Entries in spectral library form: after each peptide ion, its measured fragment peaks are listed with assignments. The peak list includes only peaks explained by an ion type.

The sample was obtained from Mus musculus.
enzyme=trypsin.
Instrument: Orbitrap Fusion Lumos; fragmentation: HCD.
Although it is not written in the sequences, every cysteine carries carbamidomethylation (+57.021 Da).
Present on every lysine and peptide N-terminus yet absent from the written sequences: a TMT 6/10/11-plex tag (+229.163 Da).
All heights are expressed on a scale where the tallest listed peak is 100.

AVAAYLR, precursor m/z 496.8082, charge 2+
136.076 50 imm Y
158.092 12 y(1)-NH3
175.119 59 y(1)
230.170 100 tag ion
242.150 20 internal VAA
271.177 12 y(2)-NH3
273.212 8 a(1)
288.203 7 y(2)
301.207 20 b(1)
400.276 22 b(2)
471.313 36 b(3)
514.355 9 a(4)
542.351 90 b(4)
593.339 7 y(5)
677.419 16 a(5)
692.403 15 y(6)
705.414 45 b(5)
Match confidence: 98%

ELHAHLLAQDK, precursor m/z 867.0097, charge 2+
209.103 12 internal HA
223.156 6 internal LH-CO
230.170 86 tag ion
251.150 10 internal LH
322.188 13 internal LHA
331.218 21 a(1)
359.213 76 b(1)
376.276 96 y(1)
409.231 8 b(5)^2+
435.272 8 internal AHLL
444.303 23 a(2)
459.247 7 internal LHAH
472.297 76 b(2)
491.303 25 y(2)
527.317 5 y(7)^2+
581.362 36 a(3)
602.335 6 y(3)-NH3
609.357 100 b(3)
619.362 37 y(3)
631.366 6 y(9)^2+
652.399 15 a(4)
680.394 93 b(4)
687.907 6 y(10)^2+
690.399 71 y(4)
789.457 36 a(5)
799.441 5 b(5)-H2O
803.483 83 y(5)
817.453 89 b(5)
858.005 14 parent-H2O^2+
902.542 25 a(6)
916.567 65 y(6)
930.536 59 b(6)
1015.625 7 a(7)
1043.621 43 b(7)
1053.626 80 y(7)
1114.658 18 b(8)
1124.663 54 y(8)
1242.718 15 b(9)
1261.723 27 y(9)
1357.743 40 b(10)
1374.803 14 y(10)
Match confidence: 99%

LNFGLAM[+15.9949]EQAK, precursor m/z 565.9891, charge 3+
120.081 9 imm F
219.080 4 internal AM[+15.9949]
230.170 26 tag ion
249.090 3 internal M[+15.9949]E-CO
259.075 3 internal M[+15.9949]E-H2O
277.085 4 internal M[+15.9949]E
315.260 4 a(1)
343.254 11 b(1)
376.276 49 y(1)
429.302 3 a(2)
447.313 57 y(2)
457.297 27 b(2)
557.361 4 y(3)-H2O
558.345 16 y(3)-NH3
575.371 29 y(3)
604.365 13 b(3)
633.393 4 a(4)
661.387 100 b(4)
686.403 11 y(4)-H2O
704.414 23 y(4)
746.476 27 a(5)
774.471 76 b(5)
787.451 9 y(5)-CH4SO
817.513 4 a(6)
828.480 3 b(6)-NH3
845.508 46 b(6)
858.488 3 y(6)-CH4SO
928.545 5 b(7)-CH4SO
1057.586 3 b(8)-CH4SO
Match confidence: 99%

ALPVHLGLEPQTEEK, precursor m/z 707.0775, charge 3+
226.119 6 internal PQ
230.170 45 tag ion
251.150 4 internal HL
301.208 8 b(1)
374.240 41 b(5)^2+
376.276 31 y(1)
386.297 4 a(2)
414.292 29 b(2)
430.782 8 b(6)^2+
459.293 31 b(7)^2+
505.319 15 y(2)
511.344 9 b(3)
515.836 3 b(8)^2+
580.356 4 b(9)^2+
580.858 5 b(9)^2+ iso1
582.418 18 a(4)
610.413 100 b(4)
634.362 10 y(3)
719.477 6 a(5)
735.409 27 y(4)
747.472 13 b(5)
846.447 4 y(5)-NH3
863.467 6 y(5)
917.577 4 b(7)
918.581 4 b(7) iso1
960.520 48 y(6)
1071.552 4 y(7)-H2O
1072.557 5 y(7)-H2O iso1
1089.563 4 y(7)
1090.567 4 y(7) iso1
1241.652 5 y(9)-H2O
1259.668 33 y(9)
Match confidence: 99%

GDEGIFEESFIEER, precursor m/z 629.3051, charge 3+
120.081 100 imm F
158.093 6 y(1)-NH3
175.119 26 y(1)
230.170 17 tag ion
241.082 8 internal EE-H2O
249.123 12 internal FE-CO
259.093 5 internal EE
277.118 14 internal FE
287.135 5 y(2)-NH3
304.162 25 y(2)
402.219 20 b(2)
433.205 18 y(3)
503.267 6 a(3)
531.262 19 b(3)
546.289 23 y(4)
560.288 7 a(4)
588.283 97 b(4)
673.372 60 a(5)
693.356 19 y(5)
701.367 77 b(5)
780.388 33 y(6)
820.440 7 a(6)
848.435 17 b(6)
891.421 9 y(7)-H2O
909.431 24 y(7)
910.433 24 y(7) iso1
977.478 8 b(7)
1020.462 7 y(8)-H2O
1021.465 8 y(8)-H2O iso1
1038.473 15 y(8)
1185.541 6 y(9)
Match confidence: 99%